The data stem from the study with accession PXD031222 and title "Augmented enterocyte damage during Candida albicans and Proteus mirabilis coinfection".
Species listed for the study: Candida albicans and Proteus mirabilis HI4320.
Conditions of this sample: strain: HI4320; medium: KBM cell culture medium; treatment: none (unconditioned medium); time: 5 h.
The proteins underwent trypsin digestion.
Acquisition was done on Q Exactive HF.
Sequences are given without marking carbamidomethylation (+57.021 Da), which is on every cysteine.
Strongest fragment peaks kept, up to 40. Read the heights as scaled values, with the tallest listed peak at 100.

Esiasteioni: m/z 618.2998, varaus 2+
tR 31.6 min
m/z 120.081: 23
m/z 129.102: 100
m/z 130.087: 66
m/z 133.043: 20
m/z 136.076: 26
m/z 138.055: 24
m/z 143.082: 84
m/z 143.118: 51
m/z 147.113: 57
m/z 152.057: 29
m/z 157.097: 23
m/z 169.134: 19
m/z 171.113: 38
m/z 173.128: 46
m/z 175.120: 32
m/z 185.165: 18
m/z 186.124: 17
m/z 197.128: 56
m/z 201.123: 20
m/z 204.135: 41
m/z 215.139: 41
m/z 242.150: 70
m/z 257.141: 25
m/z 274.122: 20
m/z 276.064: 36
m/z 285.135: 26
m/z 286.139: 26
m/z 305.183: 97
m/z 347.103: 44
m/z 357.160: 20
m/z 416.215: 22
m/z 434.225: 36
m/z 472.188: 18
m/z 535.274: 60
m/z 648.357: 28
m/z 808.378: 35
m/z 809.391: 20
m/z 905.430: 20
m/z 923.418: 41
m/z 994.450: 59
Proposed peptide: AAVADCLTETGK
Match probability: 0.99
Mods: only the fixed ones | Theoretical neutral mass: 1234.5864 Da | Mass error: -1.1 ppm | Explained intensity: 72% | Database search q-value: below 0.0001 | Protein match: UDP-N-acetyl-D-mannosamine dehydrogenase (rffD, B4F1W0) | Organism: Proteus mirabilis | Residues the ladder does not order: D5-C6
Annotation: y1 = 147.113, y2 = 204.135, y3 = 305.183, y4 = 434.225, y5 = 535.274, y6 = 648.357, y8 = 923.418, y9 = 994.450, b2 = 143.082, b3 = 242.150, y1-H2O = 129.102, y1-NH3 = 130.087, y2-H2O = 186.124, y4-H2O = 416.215, int(AV-CO) = 143.118, int(AV) = 171.113, int(LT-H2O) = 197.128, int(LT) = 215.139, int(CL) = 274.122, int(DC) = 276.064, int(VAD) = 286.139, int(ADC) = 347.103, imm(C(cam)) = 133.043